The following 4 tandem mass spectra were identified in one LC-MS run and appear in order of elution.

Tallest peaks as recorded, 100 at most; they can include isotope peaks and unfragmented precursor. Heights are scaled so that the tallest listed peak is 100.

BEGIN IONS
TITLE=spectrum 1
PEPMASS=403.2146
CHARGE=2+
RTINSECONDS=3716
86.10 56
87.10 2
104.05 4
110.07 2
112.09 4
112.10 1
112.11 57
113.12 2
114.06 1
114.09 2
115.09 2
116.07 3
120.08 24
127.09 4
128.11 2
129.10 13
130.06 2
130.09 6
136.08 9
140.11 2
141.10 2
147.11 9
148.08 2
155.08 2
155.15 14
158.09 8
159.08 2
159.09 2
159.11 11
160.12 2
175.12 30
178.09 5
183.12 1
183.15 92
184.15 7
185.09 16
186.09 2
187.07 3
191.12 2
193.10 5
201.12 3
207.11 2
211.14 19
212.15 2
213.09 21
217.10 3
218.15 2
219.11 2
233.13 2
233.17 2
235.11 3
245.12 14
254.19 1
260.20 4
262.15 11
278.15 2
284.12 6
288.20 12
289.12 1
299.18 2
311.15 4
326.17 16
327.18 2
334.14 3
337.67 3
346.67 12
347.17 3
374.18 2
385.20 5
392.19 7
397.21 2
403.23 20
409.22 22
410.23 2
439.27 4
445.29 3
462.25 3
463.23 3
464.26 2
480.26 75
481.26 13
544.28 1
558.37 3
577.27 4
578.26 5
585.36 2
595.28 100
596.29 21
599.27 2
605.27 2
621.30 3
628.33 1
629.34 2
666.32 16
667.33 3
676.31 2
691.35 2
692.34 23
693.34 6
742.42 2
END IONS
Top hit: [Delta:H(2)C(2)]-LADAFSR, probability 0.85; or none of these, probability 0.15
Calculated mass: 804.4130 Da
Ion assignments:
175.12  y1 +R
262.15  y2 +S
409.22  y3 +F
480.26  y4 +A
595.28  y5 +D
666.32  y6 +A
140.11  b1 +[Delta:H(2)C(2)]-L
211.14  b2 +A
326.17  b3 +D
397.21  b4 +A
544.28  b5 +F
158.09  y1-NH3
245.12  y2-NH3
392.19  y3-NH3
462.25  y4-H2O
463.23  y4-NH3
578.26  y5-NH3
112.11  a1
183.15  a2
159.08  AD-CO internal
187.07  AD internal
191.12  AF-CO internal
207.11  FS-CO internal
219.11  AF internal
235.11  FS internal
334.14  DAF internal
86.10  imm. L/I
112.09  imm. R-NH3
120.08  imm. F
87.10  imm. L/I M+1
113.12  a1 M+1
184.15  a2 M+1
212.15  b2 M+1
327.18  b3 M+1
410.23  y3 M+1
481.26  y4 M+1
596.29  y5 M+1
667.33  y6 M+1

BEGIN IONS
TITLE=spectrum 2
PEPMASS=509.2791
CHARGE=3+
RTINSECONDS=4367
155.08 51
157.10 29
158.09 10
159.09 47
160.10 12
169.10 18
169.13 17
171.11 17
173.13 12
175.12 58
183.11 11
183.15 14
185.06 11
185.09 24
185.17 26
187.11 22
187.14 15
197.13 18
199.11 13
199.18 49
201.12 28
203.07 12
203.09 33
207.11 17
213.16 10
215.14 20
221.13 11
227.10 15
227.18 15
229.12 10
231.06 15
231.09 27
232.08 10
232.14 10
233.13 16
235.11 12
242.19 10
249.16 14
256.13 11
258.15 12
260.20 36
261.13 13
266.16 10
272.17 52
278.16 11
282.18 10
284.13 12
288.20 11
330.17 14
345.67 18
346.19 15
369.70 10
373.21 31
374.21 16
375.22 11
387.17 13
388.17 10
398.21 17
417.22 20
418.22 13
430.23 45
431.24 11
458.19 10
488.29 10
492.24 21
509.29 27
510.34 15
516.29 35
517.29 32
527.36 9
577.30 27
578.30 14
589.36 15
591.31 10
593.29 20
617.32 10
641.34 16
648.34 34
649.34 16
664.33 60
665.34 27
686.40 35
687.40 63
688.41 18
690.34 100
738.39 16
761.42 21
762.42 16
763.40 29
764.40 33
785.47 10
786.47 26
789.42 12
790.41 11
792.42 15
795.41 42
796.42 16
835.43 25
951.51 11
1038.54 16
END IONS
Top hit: KYEAVGIVSFGPEK via the M+2 peak, probability 0.99
Calculated mass: 1522.8031 Da
Ion assignments:
373.21  y3 +PEK
187.11  y3^2+
430.23  y4 +G
577.30  y5 +F
664.33  y6 +S
763.40  y7 +V
492.24  b4
591.31  b5 +V
648.34  b6 +G
761.42  b7 +I
258.15  y2-H2O
374.21  y3 M+1
578.30  y5 M+1
649.34  b6 M+1
665.34  y6 M+1
762.42  b7 M+1

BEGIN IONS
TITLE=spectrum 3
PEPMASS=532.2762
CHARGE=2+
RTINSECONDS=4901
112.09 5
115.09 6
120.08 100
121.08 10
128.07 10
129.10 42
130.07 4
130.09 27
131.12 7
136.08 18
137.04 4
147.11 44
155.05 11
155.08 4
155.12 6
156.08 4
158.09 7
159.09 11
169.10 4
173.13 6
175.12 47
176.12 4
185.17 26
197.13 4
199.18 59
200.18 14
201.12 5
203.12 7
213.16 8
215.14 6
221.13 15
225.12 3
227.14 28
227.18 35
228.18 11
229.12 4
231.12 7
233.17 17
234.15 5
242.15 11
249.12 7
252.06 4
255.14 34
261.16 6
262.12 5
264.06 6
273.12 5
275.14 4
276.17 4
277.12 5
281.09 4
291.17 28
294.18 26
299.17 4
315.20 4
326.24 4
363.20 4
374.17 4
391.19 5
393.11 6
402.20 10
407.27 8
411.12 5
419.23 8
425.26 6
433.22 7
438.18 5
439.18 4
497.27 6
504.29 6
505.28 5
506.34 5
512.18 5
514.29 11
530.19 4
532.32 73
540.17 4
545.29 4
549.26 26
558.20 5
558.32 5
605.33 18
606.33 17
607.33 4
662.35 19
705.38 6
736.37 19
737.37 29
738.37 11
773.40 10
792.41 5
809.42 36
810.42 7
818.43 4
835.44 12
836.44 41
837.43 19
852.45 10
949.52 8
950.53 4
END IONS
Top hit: [Delta:H(2)C(2)]-VEFIGETSR, probability 0.85; or none of these, probability 0.15
Calculated mass: 1062.5346 Da | Source protein: Small ribosomal subunit protein eS28 (RpS28, Q6PS50) | Location: 28-36
Ion assignments:
175.12  y1 +R
363.20  y3 +TS
549.26  y5 +GE
275.14  y5^2+
662.35  y6 +I
809.42  y7 +F
255.14  b2 +[Delta:H(2)C(2)]-VE
402.20  b3 +F
158.09  y1-NH3
497.27  b4-H2O
227.14  a2
112.09  imm. R-NH3
120.08  imm. F
121.08  imm. F M+1
176.12  y1 M+1
810.42  y7 M+1

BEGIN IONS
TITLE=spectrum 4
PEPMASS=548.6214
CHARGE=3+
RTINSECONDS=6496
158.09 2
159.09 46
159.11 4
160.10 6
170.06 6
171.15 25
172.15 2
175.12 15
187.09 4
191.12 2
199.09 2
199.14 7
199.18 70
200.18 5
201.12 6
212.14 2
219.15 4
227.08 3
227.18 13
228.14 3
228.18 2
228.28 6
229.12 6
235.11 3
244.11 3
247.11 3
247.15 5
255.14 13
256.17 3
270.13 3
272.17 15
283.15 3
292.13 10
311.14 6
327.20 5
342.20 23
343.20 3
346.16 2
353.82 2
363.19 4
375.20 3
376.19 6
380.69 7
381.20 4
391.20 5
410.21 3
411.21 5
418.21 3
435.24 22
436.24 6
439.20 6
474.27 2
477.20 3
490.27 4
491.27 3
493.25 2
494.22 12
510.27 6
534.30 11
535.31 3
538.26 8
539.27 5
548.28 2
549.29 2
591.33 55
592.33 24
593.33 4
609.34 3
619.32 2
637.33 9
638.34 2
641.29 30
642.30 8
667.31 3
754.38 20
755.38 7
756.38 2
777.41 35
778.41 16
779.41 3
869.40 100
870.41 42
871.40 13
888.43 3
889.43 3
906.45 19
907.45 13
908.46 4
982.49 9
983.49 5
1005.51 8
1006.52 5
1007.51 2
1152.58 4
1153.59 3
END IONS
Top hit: VVGAYFVEWGVYPR via the M+2 peak, probability 0.99
Calculated mass: 1640.8351 Da
Ion assignments:
175.12  y1 +R
272.17  y2 +P
435.24  y3 +Y
534.30  y4 +V
591.33  y5 +G
777.41  y6 +W
906.45  y7 +E
1005.51  y8 +V
1152.58  y9 +F
199.14  b2 +VV
256.17  b3 +G
327.20  b4 +A
490.27  b5 +Y
637.33  b6 +F
158.09  y1-NH3
255.14  y2-NH3
418.21  y3-NH3
380.69  y6-NH3^2+
888.43  y7-H2O
619.32  b6-H2O
171.15  a2
609.34  a6
201.12  VE-CO internal
219.15  FV-CO internal
228.14  VGA internal
229.12  VE internal
235.11  AY internal
244.11  WG internal
247.15  FV internal
283.15  YF-CO internal
292.13  GAY internal
311.14  YF internal
376.19  FVE internal
391.20  VGAY internal
410.21  YFV internal
439.20  GAYF internal
159.09  imm. W
160.10  imm. W M+1
172.15  a2 M+1
381.20  y6-NH3^2+ M+1
436.24  y3 M+1
491.27  b5 M+1
592.33  y5 M+1
638.34  b6 M+1
778.41  y6 M+1
779.41  y6 M+2
889.43  y7-H2O M+1
907.45  y7 M+1
1153.59  y9 M+1

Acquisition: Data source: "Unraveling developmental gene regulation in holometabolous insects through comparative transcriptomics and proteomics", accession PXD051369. The sample analysed here came from Bombyx mori. Recorded for this sample: material: whole animal; time: pupa, day 3 post-pupation; stage: pupa. Protease used: trypsin. Measured on Orbitrap Exploris 480 (HCD).